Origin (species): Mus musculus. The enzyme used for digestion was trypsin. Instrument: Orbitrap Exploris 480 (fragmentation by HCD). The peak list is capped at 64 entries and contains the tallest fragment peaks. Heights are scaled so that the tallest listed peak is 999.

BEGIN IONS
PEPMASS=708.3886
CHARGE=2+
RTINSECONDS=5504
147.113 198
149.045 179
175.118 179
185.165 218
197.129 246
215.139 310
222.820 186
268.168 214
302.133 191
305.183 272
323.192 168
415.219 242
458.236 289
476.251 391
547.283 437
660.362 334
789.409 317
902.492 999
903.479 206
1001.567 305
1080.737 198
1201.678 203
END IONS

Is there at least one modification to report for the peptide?
None.

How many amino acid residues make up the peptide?
The peptide is 14 residues long.

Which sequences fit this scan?
LTAEVLELAGNASK 99%

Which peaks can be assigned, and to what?
147.113 -> y1, 305.183 -> y3, 476.251 -> y5, 547.283 -> y6, 660.362 -> y7, 789.409 -> y8, 902.492 -> y9, 1001.567 -> y10, 215.139 -> b2, 415.219 -> b4, 458.236 -> y5-H2O, 197.129 -> b2-H2O, 268.168 -> b3-H2O, 302.133 -> internal TAE

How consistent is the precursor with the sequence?
Calc. m/z 708.3907, error -2.9 ppm.

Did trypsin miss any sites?
The peptide contains none.

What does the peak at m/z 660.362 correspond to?
m/z 660.362 is assigned as y7, that is, the last 7 residues (LAGNASK), charge 1+.

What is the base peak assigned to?
The ion at m/z 902.492 is y9, corresponding to the last 9 residues (LELAGNASK), charge 1+.